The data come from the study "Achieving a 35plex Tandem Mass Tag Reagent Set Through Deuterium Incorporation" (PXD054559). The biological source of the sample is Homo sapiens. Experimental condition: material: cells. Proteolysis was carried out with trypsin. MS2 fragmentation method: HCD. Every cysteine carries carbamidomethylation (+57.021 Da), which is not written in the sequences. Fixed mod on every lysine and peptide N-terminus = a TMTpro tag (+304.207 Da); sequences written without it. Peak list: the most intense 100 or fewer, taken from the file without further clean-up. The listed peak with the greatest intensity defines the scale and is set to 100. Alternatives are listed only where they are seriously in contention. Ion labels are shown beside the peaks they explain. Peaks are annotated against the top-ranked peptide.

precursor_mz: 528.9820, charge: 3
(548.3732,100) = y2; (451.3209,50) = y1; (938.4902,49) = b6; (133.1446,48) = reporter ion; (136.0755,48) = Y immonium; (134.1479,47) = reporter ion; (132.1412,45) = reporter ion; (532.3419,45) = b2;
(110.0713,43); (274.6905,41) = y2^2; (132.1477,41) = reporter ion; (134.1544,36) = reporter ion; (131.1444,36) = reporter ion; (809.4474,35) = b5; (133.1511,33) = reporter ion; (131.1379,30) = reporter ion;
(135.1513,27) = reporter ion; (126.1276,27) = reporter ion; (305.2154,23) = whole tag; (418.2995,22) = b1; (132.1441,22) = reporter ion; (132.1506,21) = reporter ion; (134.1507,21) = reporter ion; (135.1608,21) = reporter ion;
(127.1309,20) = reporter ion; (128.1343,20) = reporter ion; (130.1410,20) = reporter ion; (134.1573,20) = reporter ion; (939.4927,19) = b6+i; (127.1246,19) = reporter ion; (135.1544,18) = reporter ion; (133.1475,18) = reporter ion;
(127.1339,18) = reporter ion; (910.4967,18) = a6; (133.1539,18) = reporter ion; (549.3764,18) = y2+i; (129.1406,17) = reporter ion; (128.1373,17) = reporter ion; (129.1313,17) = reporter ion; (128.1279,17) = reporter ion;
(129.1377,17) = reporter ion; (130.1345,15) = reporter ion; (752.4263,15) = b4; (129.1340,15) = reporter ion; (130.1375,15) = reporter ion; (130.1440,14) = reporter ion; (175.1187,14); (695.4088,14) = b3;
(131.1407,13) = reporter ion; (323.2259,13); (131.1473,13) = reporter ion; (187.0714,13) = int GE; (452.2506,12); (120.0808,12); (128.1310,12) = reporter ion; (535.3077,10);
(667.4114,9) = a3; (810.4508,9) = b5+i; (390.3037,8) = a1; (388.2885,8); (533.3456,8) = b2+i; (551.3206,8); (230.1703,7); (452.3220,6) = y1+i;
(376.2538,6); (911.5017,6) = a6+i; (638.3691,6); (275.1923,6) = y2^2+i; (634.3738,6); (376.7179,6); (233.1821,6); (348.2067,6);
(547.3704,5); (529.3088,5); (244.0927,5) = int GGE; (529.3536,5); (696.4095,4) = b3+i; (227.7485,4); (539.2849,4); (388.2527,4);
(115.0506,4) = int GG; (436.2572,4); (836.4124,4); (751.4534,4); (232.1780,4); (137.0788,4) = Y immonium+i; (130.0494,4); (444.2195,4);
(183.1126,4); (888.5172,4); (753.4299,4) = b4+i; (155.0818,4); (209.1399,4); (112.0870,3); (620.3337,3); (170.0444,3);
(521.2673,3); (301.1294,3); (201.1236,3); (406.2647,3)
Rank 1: INYGGEVPK 99%
Modifications: only the fixed ones
Calculated monoisotopic mass: 1583.9168 Da
Bond coverage: 8 of 8
Order taken from the database: none